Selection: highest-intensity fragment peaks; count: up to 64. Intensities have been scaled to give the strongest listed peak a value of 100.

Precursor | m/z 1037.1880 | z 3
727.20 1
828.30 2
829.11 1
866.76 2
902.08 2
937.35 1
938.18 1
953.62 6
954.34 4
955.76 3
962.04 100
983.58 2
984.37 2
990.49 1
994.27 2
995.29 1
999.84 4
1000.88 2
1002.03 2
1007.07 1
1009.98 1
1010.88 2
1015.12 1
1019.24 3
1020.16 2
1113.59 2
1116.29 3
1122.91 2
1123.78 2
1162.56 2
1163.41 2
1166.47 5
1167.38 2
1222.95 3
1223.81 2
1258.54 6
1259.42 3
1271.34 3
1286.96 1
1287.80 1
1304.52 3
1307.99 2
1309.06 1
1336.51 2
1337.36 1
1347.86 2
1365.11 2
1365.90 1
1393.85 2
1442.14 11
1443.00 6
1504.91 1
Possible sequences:
  INPGGGVALSWALAASC[Carbamidomethyl]HPFSDTAAAEGILR [90%]
Modified residues: carbamidomethylation on C17; Chemical formula: C137H213N39O42S; Theoretical neutral mass: 3108.5451 Da; Precursor mass error: -0.9 ppm; Explained intensity: 7%; Bond coverage: 2 of 30; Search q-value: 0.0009; Neutral mass: 3108.542 Da
Matched peaks:
1222.95: y23(2+)
1442.14: y29(2+)
1113.59: y21-18(2+)

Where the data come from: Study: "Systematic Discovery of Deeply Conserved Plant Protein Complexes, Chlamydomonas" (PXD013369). Origin (species): Chlamydomonas reinhardtii. Sample details: run type: fraction series; strain: UTEX 2337 (cell wall-less); material: whole cells; extract: nuclear extract (CelLytic PN kit); method: size exclusion fractionation (BioSep-SEC-s4000), Orbitrap Fusion; fraction: 27. The digest was prepared with trypsin. The fragment scans are low resolution (about ±0.5 m/z).